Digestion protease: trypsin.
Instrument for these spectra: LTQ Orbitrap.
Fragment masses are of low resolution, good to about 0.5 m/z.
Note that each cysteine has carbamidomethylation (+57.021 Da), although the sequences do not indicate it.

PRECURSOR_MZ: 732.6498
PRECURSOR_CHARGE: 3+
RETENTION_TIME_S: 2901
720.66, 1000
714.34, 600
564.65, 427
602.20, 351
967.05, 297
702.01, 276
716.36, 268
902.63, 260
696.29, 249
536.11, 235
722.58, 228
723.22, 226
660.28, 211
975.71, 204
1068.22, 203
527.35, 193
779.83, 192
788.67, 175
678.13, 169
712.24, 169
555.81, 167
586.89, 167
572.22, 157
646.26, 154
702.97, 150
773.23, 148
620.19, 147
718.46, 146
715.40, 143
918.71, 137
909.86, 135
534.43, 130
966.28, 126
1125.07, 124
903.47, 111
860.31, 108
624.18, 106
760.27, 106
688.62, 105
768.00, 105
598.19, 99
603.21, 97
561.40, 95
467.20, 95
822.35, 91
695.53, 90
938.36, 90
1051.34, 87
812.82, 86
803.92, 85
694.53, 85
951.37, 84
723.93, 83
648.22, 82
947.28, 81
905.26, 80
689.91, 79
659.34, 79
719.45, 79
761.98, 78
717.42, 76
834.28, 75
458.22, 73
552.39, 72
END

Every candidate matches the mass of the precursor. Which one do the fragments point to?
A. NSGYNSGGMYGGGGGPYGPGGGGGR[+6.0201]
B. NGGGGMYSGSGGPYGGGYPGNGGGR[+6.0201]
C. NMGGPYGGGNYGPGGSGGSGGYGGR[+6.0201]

Choose C, NMGGPYGGGNYGPGGSGGSGGYGGR[+6.0201].

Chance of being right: 99%
Assignments:
458.22  y4+
536.11  y13++
564.65  y14++
572.22  y6+
602.20  b6-H2O+
603.21  b6-H2O+ iso1
620.19  b6+
646.26  y15++
659.34  y7+
712.24  b16++
716.36  y8+
717.42  y8+ iso1
760.27  y18++ or b18-H2O++
773.23  y9+ or b9-H2O+
812.82  b19++
860.31  y10+
905.26  b10+
947.28  y22++
951.37  b22++
1051.34  b11-NH3+